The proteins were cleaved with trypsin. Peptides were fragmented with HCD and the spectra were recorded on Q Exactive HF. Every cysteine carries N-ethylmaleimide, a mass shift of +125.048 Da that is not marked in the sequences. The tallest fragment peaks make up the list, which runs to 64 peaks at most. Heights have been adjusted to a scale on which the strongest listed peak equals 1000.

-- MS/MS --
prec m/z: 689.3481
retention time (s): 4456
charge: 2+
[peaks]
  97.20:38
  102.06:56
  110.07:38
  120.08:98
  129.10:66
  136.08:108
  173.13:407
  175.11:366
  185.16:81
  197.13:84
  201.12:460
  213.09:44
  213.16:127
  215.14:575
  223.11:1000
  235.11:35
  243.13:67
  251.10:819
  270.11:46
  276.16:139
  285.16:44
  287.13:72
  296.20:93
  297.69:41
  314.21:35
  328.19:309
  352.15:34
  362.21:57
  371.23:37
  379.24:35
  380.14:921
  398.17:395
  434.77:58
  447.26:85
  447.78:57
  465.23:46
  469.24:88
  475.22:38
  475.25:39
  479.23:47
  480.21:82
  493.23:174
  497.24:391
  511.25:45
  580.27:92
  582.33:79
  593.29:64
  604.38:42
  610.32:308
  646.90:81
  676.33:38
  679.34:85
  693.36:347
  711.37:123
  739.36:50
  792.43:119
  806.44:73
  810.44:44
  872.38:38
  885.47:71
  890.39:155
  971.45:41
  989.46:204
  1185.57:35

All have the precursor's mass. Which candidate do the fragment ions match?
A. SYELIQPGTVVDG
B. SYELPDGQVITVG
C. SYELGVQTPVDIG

(B)
Per candidate, the matched b and y ions number 4 for A, 8 for B and 4 for C.

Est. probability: 0.99
Explained peaks:
mz,ion
223.11,a2+
380.14,b3+
251.10,b2+
215.14,internal-IT
201.12,internal-TV
173.13,internal-TV-CO
398.17,internal-PDGQ
497.24,internal-PDGQV
175.11,y2+
610.32,internal-PDGQVI
989.46,b9+
493.23,b4+
890.39,b8+
276.16,y3+
213.16,internal-VI
136.08,immonium Y
296.20,internal-VIT-H2O
197.13,internal-IT-H2O
185.16,internal-VI-CO
885.47,y9+
243.13,internal-EL
102.06,immonium E
270.11,internal-PDG
465.23,a4+
213.09,internal-PD
285.16,internal-GQV
971.45,b9-H2O+
872.38,b8-H2O+
475.22,b4-H2O+
371.23,y4-H2O+
1185.57,b11-H2O+
314.21,internal-VIT
352.15,a3+